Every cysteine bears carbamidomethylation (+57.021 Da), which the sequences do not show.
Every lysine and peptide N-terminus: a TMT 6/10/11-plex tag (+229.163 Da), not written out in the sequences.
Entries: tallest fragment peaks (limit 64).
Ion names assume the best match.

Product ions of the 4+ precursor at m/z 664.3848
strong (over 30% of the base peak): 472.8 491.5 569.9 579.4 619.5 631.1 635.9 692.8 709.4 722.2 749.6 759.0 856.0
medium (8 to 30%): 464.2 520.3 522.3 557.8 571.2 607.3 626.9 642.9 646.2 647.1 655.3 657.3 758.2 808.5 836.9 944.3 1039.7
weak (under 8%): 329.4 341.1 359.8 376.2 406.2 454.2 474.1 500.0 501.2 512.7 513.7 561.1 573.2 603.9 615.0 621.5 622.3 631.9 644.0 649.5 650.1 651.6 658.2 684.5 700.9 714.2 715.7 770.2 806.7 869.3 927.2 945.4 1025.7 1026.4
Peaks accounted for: {"y6": 944.3, "y6(2+)": 472.8, "y7(2+) +V": 522.3, "y8(2+) +N": 579.4, "y9(2+) +L": 635.9, "y10(2+) +F": 709.4, "y11(2+) +V": 759.0, "y12(2+) +V": 808.5, "y13(2+) +G": 836.9, "b4": 657.3, "b6 +PD": 869.3, "b8(2+) +LG": 520.3, "b10(2+) +VV": 619.5, "b11(2+) +F": 692.8, "b12(2+) +L": 749.6, "b14(2+) +NV": 856.0, "b4 isotope": 658.2, "y6 isotope": 945.4}
Matches:
1) NLISPDLGVVFLNVPENLKD | confident
Intensity explained: 54%; Cleavages seen: 10 of 19; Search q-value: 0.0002; Organism: Mus musculus; Measured neutral mass: 2653.510 Da; Order taken from the database: N1-S4, P5-D6, P15-D20

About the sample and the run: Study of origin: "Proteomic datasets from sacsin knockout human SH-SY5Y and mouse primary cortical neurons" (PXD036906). Sample source (organism): Mus musculus. Proteins were proteolysed with trypsin. Tandem mass spectra were obtained by CID. Fragment m/z values are accurate only to about 0.5.